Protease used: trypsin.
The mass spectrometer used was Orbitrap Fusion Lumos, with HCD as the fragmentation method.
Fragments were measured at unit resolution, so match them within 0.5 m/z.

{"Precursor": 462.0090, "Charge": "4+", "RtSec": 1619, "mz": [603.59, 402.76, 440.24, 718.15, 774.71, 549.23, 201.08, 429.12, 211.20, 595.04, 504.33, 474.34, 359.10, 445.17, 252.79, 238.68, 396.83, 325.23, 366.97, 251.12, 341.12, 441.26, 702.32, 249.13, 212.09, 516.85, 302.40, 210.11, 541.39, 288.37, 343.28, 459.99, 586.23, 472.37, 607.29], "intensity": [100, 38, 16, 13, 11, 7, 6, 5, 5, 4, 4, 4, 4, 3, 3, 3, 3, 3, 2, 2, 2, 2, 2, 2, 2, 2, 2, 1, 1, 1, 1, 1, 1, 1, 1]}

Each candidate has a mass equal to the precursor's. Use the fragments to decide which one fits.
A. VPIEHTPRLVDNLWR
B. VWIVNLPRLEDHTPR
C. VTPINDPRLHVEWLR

The answer is VTPINDPRLHVEWLR, option C.

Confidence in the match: 0.99
Fragment assignments:
201.08 b2
402.76 y9^3
474.34 y3
549.23 y13^3
603.59 y9^2
718.15 y11^2
774.71 y12^2